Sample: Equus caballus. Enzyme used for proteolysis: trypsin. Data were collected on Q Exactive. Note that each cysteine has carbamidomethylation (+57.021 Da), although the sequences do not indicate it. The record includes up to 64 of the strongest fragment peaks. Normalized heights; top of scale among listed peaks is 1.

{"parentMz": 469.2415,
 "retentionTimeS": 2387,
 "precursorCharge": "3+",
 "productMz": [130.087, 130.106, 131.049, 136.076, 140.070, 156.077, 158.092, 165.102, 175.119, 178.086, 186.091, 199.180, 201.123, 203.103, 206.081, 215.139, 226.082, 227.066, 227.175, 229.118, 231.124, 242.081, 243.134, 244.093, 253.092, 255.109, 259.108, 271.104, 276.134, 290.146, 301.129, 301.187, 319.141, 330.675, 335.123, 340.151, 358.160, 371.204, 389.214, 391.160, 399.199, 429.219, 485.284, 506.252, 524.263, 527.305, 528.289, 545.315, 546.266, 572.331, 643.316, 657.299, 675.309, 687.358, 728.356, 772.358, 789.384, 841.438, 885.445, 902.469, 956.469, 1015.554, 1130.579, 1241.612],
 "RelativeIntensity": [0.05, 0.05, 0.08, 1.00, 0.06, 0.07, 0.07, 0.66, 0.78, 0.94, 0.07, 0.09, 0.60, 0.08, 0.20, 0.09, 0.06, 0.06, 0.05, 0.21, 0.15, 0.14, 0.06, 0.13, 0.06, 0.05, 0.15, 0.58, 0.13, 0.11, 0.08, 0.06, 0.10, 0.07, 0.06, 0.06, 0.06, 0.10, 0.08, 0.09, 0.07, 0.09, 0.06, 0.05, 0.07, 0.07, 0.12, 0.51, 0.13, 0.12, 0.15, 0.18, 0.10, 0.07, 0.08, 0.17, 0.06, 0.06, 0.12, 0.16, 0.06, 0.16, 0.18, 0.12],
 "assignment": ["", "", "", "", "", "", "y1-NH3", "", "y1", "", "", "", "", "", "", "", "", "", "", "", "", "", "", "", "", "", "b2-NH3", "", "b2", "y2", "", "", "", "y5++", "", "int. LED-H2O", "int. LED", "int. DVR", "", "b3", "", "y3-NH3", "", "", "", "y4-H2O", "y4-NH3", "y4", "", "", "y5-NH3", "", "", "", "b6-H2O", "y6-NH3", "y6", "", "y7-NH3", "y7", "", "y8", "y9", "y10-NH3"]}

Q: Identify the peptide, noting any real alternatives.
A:
- FQDILEDVRDR (prob. 99%)